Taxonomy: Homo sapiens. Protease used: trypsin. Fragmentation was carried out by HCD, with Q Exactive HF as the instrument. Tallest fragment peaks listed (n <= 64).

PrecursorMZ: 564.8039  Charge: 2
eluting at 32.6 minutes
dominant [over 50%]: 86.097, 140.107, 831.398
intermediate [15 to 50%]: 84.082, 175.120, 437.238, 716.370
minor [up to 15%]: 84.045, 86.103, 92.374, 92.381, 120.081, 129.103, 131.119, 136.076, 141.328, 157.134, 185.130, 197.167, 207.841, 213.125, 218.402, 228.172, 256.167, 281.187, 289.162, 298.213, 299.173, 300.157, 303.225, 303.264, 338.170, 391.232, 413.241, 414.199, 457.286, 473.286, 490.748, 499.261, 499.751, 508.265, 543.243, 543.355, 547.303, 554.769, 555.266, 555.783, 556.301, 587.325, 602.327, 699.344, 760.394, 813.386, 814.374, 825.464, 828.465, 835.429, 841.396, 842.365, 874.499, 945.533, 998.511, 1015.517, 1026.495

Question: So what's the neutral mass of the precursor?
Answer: M = (m/z − 1.00728) × 2 = 1127.593 Da.

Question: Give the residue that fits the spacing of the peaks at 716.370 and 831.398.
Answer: Observed difference: 115.028. Matching residue: aspartate (D). Residue mass: 115.027.

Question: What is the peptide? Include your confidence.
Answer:
- LK[+56.0262]DNEK[+56.0262]NR | fairly confident

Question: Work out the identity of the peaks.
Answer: 84.045 (E-H2O immonium); 86.097 (L/I immonium); 175.120 (y1); 281.187 (b2-NH3); 289.162 (y2); 298.213 (b2); 299.173 (internal-K[+56.0262]N); 300.157 (internal-K[+56.0262]D); 413.241 (b3); 414.199 (internal-K[+56.0262]DN); 473.286 (y3); 499.261 (y7-H2O++); 499.751 (y7-NH3++); 508.265 (y7++); 543.243 (internal-K[+56.0262]DNE); 602.327 (y4); 699.344 (y5-NH3); 716.370 (y5); 813.386 (y6-H2O); 814.374 (y6-NH3); 831.398 (y6); 1015.517 (y7)

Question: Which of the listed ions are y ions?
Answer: y1, y2, y3, y4, y5, y6 and y7.

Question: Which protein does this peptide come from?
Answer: Spliceosome RNA helicase DDX39B (DDX39B, Q13838), residues 269 to 276.